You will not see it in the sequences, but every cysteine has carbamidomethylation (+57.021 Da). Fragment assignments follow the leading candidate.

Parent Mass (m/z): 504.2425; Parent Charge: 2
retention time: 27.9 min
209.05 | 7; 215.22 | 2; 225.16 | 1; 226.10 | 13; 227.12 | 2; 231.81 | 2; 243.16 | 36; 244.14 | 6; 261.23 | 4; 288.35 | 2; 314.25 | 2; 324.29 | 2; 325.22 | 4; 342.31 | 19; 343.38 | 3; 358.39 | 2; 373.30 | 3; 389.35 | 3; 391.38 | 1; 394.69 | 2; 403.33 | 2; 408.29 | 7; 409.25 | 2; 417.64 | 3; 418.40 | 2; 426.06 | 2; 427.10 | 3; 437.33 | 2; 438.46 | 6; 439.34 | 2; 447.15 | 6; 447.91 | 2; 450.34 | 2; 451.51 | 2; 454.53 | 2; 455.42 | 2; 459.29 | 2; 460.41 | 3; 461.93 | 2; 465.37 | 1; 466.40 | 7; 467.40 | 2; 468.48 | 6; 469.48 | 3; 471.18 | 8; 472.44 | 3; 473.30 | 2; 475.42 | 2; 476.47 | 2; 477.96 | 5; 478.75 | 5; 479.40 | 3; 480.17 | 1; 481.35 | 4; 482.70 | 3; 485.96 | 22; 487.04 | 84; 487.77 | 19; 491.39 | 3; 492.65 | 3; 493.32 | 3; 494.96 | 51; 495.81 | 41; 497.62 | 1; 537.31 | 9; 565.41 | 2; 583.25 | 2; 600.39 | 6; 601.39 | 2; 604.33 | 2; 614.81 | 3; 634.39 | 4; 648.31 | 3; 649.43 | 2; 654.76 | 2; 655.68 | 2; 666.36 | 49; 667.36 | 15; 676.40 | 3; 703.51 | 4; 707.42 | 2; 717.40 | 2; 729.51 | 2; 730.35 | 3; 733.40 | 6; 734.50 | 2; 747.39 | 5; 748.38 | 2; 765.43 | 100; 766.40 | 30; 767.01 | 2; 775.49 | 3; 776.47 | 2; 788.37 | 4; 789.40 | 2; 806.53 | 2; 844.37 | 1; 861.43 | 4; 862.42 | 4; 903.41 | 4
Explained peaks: 765.43 y6 | 494.96 precursor-H2O++ | 666.36 y5 | 243.16 b2 | 766.40 y6 isotope | 342.31 b3 | 667.36 y5 isotope | 226.10 b2-NH3 | 537.31 y4 | 471.18 b4 | 408.29 y3 | 600.39 b5 | 261.23 y2 | 325.22 b3-NH3 | 861.43 b7 | 730.35 b6-NH3 | 648.31 y5-H2O | 409.25 y3 isotope | 601.39 b5 isotope | 215.22 a2
Candidate: NQVEEFNK
Match probability: 99%
Modifications: none
Theoretical neutral mass: 1006.4720 Da
Matched intensity: 49%
Bonds covered: 6 of 7
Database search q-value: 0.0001
Observed mass: 1006.470 Da
Residues the ladder does not order: N1-Q2

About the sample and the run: Biological source: Magallana gigas. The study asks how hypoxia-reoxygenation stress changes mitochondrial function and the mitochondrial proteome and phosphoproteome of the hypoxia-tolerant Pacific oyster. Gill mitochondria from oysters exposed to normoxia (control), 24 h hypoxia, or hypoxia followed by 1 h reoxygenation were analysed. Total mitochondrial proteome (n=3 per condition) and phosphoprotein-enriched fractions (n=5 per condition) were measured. Sample details: material: gill mitochondria; extract: phosphoprotein-enriched mitochondrial proteins. Proteins were digested with trypsin. MS2 fragmentation method: CID. Fragments were measured at unit resolution, so match them within 0.5 m/z.